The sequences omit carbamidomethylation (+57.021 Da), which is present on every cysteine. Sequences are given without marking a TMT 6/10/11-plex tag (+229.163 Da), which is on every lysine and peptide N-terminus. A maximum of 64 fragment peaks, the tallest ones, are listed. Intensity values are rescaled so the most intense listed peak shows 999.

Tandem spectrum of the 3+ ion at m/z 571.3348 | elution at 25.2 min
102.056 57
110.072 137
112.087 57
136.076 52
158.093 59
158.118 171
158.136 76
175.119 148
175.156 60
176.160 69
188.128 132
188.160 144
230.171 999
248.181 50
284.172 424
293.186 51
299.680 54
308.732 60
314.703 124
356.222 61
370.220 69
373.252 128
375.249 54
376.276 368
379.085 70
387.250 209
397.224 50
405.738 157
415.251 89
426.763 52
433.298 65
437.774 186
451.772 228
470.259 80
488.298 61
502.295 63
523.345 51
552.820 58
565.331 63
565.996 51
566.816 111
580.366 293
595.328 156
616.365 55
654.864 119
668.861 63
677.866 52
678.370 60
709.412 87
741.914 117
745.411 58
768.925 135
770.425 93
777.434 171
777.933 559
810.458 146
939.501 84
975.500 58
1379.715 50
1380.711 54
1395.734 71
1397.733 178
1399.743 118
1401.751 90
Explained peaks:
- 376.276: y1 +K
- 523.345: y2 +F
- 580.366: y3 +G
- 709.412: y4 +E
- 810.458: y5 +T
- 939.501: y6 +E
- 387.250: b3(2+) +GKE
- 451.772: b4(2+) +E
- 502.295: b5(2+) +T
- 566.816: b6(2+) +E
- 595.328: b7(2+) +G
- 668.861: b8(2+) +F
- 565.331: prec-H2O(3+)
- 102.056: immonium E
- 230.171: cleaved tag
Likeliest peptide: GKEETEGFK
Assignment confidence: 0.99
Modifications: only the fixed ones
Theoretical neutral mass: 1710.9761 Da
Explained intensity: 37%
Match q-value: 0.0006
Protein: Parafibromin (Cdc73, Q8JZM7)
Precursor neutral mass: 1710.983 Da
Residues the ladder does not order: G1-E3

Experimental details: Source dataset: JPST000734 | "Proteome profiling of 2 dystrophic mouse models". Sample organism: Mus musculus. The sample: strain: C57BL/6 background; material: tibialis anterior muscle; health: mixed: healthy and Duchenne muscular dystrophy models; time: 16 weeks of age; multiplexed genotypes: wild type, mdx, mdx52 (3 mice each); fraction: IEF fraction 72. Digestion was done with trypsin. MS/MS on Q Exactive, fragmentation by HCD.